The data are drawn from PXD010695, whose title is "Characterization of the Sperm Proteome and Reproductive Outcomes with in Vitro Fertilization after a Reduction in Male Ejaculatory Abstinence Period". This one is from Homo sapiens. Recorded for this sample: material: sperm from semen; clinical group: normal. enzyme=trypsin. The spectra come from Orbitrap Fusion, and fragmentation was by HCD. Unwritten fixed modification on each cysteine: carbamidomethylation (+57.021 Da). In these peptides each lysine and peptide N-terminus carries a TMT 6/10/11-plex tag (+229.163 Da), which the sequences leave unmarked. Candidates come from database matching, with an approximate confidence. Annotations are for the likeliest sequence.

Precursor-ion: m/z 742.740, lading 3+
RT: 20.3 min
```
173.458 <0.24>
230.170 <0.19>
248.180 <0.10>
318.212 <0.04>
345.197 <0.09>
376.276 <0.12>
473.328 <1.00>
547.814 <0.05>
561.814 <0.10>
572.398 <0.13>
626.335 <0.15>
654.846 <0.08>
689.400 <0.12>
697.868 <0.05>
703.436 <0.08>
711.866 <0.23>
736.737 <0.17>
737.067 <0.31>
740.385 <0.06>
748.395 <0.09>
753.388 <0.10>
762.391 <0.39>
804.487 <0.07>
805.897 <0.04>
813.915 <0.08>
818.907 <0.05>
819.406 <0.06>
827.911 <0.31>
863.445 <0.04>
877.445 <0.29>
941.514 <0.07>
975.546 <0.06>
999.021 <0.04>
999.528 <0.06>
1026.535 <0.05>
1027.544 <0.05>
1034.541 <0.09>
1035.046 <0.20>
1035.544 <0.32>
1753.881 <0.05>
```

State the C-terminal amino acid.
K, that is, lysine.

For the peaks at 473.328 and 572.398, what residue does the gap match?
The separation is 99.070, consistent with valine (V) at residue mass 99.068.

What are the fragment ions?
376.28 = y1; 473.33 = y2; 572.40 = y3; 703.44 = y4; 804.49 = y5; 975.55 = y7; 941.51 = y13^2; 345.20 = b1; 561.81 = b6^2; 626.34 = b7^2; 654.85 = b8^2; 711.87 = b9^2; 762.39 = b10^2; 827.91 = b11^2; 1753.88 = b12; 877.45 = b12^2; 753.39 = b10-H2O^2; 818.91 = b11-H2O^2; 736.74 = p-H2O^3; 737.07 = p-NH3^3; 230.17 = cleaved tag; 819.41 = b11-H2O^2 13C

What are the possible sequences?
DFKGSEEGNTMVPK
Certainty: secure
Runners-up: nothing close

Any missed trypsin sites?
The enzyme failed to cut after K3, giving a count of 1.

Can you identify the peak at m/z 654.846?
The peak at m/z 654.846 is b8^2: the first 8 residues (DFKGSEEG), charge 2+.

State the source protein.
Sphingomyelin phosphodiesterase 2 (SMPD2, O60906), residues 206 to 219.